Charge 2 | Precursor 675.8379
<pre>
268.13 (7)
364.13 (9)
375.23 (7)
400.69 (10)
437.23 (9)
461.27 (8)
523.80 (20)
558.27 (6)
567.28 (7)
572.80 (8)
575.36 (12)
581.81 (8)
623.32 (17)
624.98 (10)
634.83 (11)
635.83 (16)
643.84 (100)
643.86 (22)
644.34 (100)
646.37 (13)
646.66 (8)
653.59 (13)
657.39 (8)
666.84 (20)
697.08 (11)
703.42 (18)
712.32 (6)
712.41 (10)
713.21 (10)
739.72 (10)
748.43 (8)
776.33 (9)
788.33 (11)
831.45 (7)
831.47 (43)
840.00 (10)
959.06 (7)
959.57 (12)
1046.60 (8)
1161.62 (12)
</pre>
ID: (+42.01)-M(+15.99)DSKQQTVRLS, almost certain
Modified residues: acetylation on the N-terminus and oxidation on M1
Chemical formula: C54H95N17O21S
Calculated mass: 1349.6609 Da
Precursor mass error: +0.2 ppm
Bond coverage: 8 of 10
Protein's organism: Mus musculus
Residues the ladder does not order: T7-V8, R9-L10
Annotation:
  375.23 y3
  523.80 y9++
  558.27 b9-NH3++
  572.80 y10-NH3++
  575.36 y5
  623.32 b10++
  643.84 parent-CH4SO++
  644.34 parent-CH4SO++ iso1
  666.84 parent-H2O++
  703.42 y6
  776.33 b6
  831.47 y7
  959.57 y8
  1046.60 y9
  1161.62 y10

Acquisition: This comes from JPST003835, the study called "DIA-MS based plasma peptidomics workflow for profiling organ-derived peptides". Sample from Mus musculus. Sample conditions: material: liver; extract: endogenous peptide extract. Data were acquired on peptides that had not been treated with a protease. Note that the instrument was timsTOF HT.